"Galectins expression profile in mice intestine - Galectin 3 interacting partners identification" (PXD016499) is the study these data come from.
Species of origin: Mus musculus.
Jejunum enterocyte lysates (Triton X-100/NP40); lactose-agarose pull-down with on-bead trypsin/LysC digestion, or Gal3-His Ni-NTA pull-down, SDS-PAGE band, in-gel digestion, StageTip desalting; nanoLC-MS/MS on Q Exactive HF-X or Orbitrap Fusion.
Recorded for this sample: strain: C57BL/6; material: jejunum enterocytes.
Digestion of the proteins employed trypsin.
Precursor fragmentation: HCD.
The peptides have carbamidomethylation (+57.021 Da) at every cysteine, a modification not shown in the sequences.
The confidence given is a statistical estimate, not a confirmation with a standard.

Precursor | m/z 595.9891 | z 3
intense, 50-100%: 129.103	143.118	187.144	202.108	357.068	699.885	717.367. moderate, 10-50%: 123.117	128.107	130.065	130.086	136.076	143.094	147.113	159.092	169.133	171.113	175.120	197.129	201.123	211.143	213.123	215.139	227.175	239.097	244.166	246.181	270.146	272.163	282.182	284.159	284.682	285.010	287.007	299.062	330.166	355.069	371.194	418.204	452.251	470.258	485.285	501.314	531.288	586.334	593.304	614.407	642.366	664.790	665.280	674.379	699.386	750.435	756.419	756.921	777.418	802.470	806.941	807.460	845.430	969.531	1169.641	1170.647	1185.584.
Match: STLSVIPSGVQWIQDR
Certainty: probable, 90%
Molecular formula: C79H128N22O25
Error: +1.9 ppm
Matched intensity: 20%
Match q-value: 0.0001
Protein match: Sulfide:quinone oxidoreductase, mitochondrial (Sqor, Q9R112)
Precursor neutral mass: 1784.945 Da
Matched peaks: 717.367 -> y5 | 175.120 -> y1 | 531.288 -> y4 | 699.386 -> y12^2 | 845.430 -> y6 | 418.204 -> y3 | 470.258 -> b5-H2O | 284.159 -> b3-H2O | 371.194 -> b4-H2O | 593.304 -> y10^2 | 159.092 -> imm. W | 1185.584 -> y10